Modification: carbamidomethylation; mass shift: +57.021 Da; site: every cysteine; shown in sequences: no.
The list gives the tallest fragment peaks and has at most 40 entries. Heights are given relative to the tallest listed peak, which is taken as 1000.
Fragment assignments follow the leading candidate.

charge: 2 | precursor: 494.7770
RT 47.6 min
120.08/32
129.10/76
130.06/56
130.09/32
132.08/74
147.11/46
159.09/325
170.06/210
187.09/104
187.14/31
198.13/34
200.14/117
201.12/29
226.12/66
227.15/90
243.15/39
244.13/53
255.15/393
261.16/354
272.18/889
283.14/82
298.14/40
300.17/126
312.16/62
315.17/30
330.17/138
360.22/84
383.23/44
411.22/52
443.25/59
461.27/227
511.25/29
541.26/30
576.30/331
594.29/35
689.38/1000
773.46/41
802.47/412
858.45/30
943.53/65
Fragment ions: {"129.10": "y1-H2O", "130.09": "y1-NH3", "147.11": "y1", "159.09": "Imm-W", "201.12": "internal-TV", "243.15": "y2-H2O", "244.13": "y2-NH3", "261.16": "y2", "272.18": "a2", "300.17": "b2", "312.16": "internal-IDT-H2O", "315.17": "internal-TVN", "330.17": "internal-IDT", "360.22": "y3", "443.25": "internal-IIDT", "461.27": "y4", "576.30": "y5", "689.38": "y6", "802.47": "y7"}
First choice: WIIDTVNK
P(correct): 99%
Other candidates: none found
Monoisotopic mass: 987.5389 Da
Matched intensity: 72%
Bonds covered: 7 of 7
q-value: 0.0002
Neutral mass: 987.539 Da
Residues the ladder does not order: none

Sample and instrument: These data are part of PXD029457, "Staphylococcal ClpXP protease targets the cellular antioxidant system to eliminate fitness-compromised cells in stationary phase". The sample is from Staphylococcus aureus. Proteins were subjected to digestion with trypsin. Acquisition was done on Orbitrap Fusion Lumos.